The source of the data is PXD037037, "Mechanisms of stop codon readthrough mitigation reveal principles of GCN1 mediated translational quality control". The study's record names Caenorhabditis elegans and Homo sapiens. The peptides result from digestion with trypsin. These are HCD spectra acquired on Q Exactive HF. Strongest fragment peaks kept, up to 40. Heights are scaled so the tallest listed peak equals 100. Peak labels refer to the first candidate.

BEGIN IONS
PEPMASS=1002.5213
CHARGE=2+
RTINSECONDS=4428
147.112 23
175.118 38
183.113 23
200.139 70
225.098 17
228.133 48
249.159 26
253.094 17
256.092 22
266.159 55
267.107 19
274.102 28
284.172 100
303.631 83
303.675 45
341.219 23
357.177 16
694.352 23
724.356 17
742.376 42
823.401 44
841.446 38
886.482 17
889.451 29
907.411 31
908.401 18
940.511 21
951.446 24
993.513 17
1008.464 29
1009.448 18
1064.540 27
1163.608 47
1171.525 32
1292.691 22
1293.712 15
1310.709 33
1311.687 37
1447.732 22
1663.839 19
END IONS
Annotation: 147.112 = y1 +K; 284.172 = y2 +H; 742.376 = y6; 841.446 = y7 +V; 940.511 = y8 +V; 1310.709 = y11 +EQL; 1447.732 = y12 +H; 1663.839 = y14 +SE; 228.133 = b2 +NL; 341.219 = b3 +L; 694.352 = b6 +SEH; 823.401 = b7 +E; 951.446 = b8 +Q; 1064.540 = b9 +L; 1163.608 = b10 +V; 266.159 = y2-H2O; 724.356 = y6-H2O; 1292.691 = y11-H2O; 200.139 = a2; 993.513 = prec-H2O(2+); 225.098 = int(DH-CO); 253.094 = int(DH); 267.107 = int(EH)
Plausible peptides:
1) NLLSEHEQLVVTLEDHK (99%)
Calculated monoisotopic mass: 2003.0324 Da | Error: -2.2 ppm | Explained intensity: 60% | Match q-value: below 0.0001 | Source protein: Golgi integral membrane protein 4 (GOLIM4, O00461) | Taxon: Homo sapiens | Neutral mass: 2003.028 Da